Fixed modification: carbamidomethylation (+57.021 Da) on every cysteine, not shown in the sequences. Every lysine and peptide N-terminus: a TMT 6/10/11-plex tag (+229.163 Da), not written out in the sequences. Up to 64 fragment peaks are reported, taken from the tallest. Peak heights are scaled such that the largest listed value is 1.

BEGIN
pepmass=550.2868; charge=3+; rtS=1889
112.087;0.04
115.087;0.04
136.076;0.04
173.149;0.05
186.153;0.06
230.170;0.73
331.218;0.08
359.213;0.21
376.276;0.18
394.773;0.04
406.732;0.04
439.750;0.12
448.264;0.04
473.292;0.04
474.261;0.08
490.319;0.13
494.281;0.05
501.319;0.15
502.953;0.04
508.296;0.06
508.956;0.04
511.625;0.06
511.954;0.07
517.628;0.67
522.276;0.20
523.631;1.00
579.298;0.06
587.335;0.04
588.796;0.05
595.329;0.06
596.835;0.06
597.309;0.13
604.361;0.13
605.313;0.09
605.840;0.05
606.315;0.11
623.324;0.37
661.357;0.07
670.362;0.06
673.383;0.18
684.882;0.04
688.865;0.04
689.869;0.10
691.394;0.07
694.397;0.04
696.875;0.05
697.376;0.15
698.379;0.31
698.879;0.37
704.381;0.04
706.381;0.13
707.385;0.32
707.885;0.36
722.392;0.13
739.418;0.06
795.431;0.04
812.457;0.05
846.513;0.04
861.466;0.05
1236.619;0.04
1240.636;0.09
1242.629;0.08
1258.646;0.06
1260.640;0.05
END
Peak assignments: 376.276 y1 +K | 490.319 y2 +N | 604.361 y3 +N | 359.213 b1 +E | 522.276 b2 +Y | 623.324 b3 +T | 722.392 b4 +V | 439.750 b5 2+ +R | 473.292 y2-NH3 | 587.335 y3-NH3 | 673.383 y4-H3PO4 | 596.835 y8-H3PO4 2+ | 605.313 b3-H2O | 704.381 b4-H2O | 861.466 b5-NH3 | 474.261 b6-H3PO4 2+ | 331.218 a1 | 494.281 a2 | 595.329 a3 | 694.397 a4 | 517.628 precursor-H3PO4 3+ | 112.087 imm. R-NH3 | 136.076 imm. Y | 230.170 tag ion
First choice: EYTVRS(+79.97)NNK
Estimated confidence: very high
Molecular formula: C62[13C]8H116N17[15N]2O24P
Theoretical neutral mass: 1647.8387 Da
Share of listed intensity explained: 45%
Bond coverage: 8 of 8
Source protein: Zinc finger protein, putative (PF3D7_1450400, Q8IKX2)
Order not shown by the fragments: none

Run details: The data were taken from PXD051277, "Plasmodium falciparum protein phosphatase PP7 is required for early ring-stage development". The sample under study is from Plasmodium falciparum 3D7. Experimental condition: strain: 3D7 DiCre PP7-HA:loxP; material: schizonts (saponin-lysed parasite pellet); medium: RPMI 1640 with Albumax II in human erythrocytes; extract: SMOAC phosphopeptide enrichment, basic reversed-phase fractionation; tmt channels: vehicle (DMSO) vs rapamycin-induced PP7 disruption, 5 each; fraction: fraction 4. The enzyme used for digestion was trypsin. Acquisition: HCD on Orbitrap Eclipse.